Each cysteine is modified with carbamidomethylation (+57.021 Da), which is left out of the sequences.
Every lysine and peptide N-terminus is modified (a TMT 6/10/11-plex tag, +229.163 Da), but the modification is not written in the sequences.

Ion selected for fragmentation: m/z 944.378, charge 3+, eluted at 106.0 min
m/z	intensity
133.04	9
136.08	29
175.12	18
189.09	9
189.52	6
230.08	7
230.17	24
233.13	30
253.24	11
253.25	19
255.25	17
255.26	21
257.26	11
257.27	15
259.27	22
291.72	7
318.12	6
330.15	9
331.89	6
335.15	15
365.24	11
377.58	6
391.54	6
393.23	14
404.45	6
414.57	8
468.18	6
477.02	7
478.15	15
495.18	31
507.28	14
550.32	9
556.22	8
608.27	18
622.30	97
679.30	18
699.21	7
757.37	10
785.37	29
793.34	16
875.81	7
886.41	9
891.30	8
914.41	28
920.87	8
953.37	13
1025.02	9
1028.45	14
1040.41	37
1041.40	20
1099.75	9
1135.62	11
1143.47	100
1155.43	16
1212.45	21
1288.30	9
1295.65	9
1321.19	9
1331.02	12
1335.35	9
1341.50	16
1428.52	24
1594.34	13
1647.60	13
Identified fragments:
175.12 → y1
335.15 → y2
495.18 → y3
608.27 → y4
679.30 → y5
793.34 → y6
953.37 → y7
1040.41 → y8
1155.43 → y9
1212.45 → y10
1341.50 → y11
1428.52 → y12
393.23 → b1
507.28 → b2
622.30 → b3
785.37 → b4
914.41 → b5
1028.45 → b6
1143.47 → b7
318.12 → y2-NH3
478.15 → y3-NH3
365.24 → a1
757.37 → a4
886.41 → a5
230.08 → int(ND)
133.04 → imm(C(cam))
136.08 → imm(Y)
230.17 → tag ion
Likeliest peptide: YNDYENDPYSEGDSCNAICCR
How sure: secure
PTMs: only the fixed ones
Elemental formula: C112[13C]4H168N31[15N]O45S3
Theoretical neutral mass: 2830.1108 Da
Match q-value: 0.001
Measured neutral mass: 2830.112 Da
Residues whose order the peaks leave open: P8-Y9

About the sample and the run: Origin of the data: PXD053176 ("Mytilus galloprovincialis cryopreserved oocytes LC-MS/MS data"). The sample was sourced from Mytilus galloprovincialis. Sample conditions: material: oocytes; multiplexed conditions: seawater control, DMSO 1.5 M, ethylene glycol 1.5 M, each cryoprotectant with flash freezing or monitored slow freezing; fraction: 1. The protein sample was treated with trypsin for digestion. For these measurements the instrument was LTQ Orbitrap Elite.